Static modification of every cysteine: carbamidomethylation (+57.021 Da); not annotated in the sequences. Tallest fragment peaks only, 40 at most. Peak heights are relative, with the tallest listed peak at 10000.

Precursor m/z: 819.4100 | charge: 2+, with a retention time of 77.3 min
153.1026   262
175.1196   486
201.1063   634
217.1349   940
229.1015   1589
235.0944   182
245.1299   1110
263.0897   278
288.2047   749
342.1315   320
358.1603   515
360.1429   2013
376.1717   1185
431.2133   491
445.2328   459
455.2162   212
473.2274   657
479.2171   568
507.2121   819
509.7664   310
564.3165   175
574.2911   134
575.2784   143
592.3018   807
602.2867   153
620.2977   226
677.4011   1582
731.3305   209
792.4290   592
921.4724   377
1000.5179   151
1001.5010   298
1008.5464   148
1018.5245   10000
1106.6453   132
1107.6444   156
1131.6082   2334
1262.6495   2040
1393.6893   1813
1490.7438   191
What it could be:
- FPMMLPEDLFELR: confident
Formula: C76H116N16O20S2
Mass error: +3.7 ppm
Matched intensity: 95%
Bonds covered: 11 of 12
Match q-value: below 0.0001
Protein match: Galectin-3-binding protein (LOC113939239, A0A6J2FLH2)
Residues: 657-669
Measured neutral mass: 1636.805 Da
Fragment matches: 1018.5245 y8, 1131.6082 y9, 1262.6495 y10, 360.1429 internal PMM, 1393.6893 y11, 229.1015 internal PM, 677.4011 y5, 376.1717 b3, 245.1299 b2, 217.1349 a2, 507.2121 b4, 592.3018 a5, 288.2047 y2, 473.2274 internal PMML, 201.1063 internal PM-CO, 792.4290 y6, 479.2171 a4, 358.1603 b3-H2O, 175.1196 y1, 921.4724 y7, 342.1315 internal PED, 509.7664 y8++, 1001.5010 y8-NH3, 263.0897 internal MM, 620.2977 b5, 455.2162 internal LPED, 731.3305 internal PEDLFE, 1490.7438 y12, 235.0944 internal MM-CO, 564.3165 y4, 602.2867 b5-H2O, 1000.5179 y8-H2O

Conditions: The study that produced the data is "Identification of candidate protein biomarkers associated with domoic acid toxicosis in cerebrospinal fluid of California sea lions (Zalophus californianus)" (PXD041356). The specimen is from Zalophus californianus. Recorded for this sample: material: cerebrospinal fluid; setting: stranded animals in rehabilitation, collected post-mortem. Enzyme used for proteolysis: trypsin. Measurements were performed with Orbitrap Fusion Lumos as the instrument.